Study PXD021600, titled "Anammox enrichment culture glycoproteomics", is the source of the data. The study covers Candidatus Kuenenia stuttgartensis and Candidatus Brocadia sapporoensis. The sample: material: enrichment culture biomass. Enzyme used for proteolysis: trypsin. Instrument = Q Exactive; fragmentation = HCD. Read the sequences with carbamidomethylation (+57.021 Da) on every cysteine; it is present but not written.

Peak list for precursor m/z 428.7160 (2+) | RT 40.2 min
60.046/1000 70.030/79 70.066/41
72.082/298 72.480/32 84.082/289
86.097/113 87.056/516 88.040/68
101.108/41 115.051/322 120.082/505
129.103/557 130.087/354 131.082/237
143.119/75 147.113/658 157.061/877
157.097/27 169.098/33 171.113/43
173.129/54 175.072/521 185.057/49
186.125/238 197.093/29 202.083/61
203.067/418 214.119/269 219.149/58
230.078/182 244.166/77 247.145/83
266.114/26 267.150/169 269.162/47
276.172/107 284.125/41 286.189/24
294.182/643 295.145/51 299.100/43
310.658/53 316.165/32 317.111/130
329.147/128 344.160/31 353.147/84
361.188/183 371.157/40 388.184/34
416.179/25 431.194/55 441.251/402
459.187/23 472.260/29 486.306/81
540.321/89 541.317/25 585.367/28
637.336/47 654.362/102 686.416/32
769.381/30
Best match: SDNVFFK, firm, 99%
Calculated monoisotopic mass: 855.4127 Da | Matched intensity: 75% | Protein match: Hemerythrin-like domain-containing protein (KsCSTR_33310, Q1Q4G9) | Protein positions: 59-65 | Neutral mass: 855.417 Da
Peak labels: 60.05 is a1 | 72.08 is Imm-V | 84.08 is Imm-K-NH3 | 87.06 is Imm-N | 88.04 is Imm-D | 101.11 is Imm-K | 120.08 is Imm-F | 129.10 is y1-H2O | 130.09 is y1-NH3 | 147.11 is y1 | 175.07 is a2 | 185.06 is b2-H2O | 186.13 is int NV-CO | 202.08 is int DN-CO | 203.07 is b2 | 214.12 is int NV | 219.15 is int VF-CO | 230.08 is int DN | 247.15 is int VF | 267.15 is int FF-CO | 276.17 is y2-H2O | 294.18 is y2 | 295.15 is int FF | 299.10 is b3-H2O | 317.11 is b3 | 329.15 is int DNV | 361.19 is int NVF | 388.18 is a4 | 416.18 is b4 | 441.25 is y3 | 540.32 is y4 | 637.34 is y5-NH3 | 654.36 is y5